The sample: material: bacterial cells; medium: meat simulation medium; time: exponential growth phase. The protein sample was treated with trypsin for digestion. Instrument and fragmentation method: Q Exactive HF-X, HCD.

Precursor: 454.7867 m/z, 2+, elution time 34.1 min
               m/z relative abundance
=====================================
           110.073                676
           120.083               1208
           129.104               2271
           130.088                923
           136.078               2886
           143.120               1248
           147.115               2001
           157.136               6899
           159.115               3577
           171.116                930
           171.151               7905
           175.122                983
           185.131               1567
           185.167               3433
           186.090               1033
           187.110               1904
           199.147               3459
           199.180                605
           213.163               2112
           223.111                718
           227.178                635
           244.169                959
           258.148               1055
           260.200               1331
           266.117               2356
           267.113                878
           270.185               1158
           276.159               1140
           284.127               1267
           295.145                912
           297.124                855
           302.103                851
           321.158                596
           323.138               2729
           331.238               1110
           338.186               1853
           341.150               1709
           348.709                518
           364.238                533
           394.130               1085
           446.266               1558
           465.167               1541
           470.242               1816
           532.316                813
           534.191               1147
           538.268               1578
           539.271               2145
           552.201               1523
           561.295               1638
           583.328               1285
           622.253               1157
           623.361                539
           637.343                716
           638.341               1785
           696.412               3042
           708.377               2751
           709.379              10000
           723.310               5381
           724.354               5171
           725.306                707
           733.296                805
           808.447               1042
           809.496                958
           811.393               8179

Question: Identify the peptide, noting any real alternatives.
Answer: VLLIHEGK (good, 95%)

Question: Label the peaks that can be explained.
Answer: 147.115 (y1 +K); 470.242 (y4 +HEG); 583.328 (y5 +I); 696.412 (y6 +L); 348.709 (y6(2+)); 809.496 (y7 +L); 213.163 (b2 +VL); 129.104 (y1-H2O); 130.088 (y1-NH3); 187.110 (y2-NH3); 185.167 (a2); 110.073 (imm H)
Looks chimeric with: VVAVAEYR [z=2] - 175.122 (y1); 199.147 (b2); 270.185 (b3); 338.186 (y2); 538.268 (y4); 637.343 (y5); 708.377 (y6)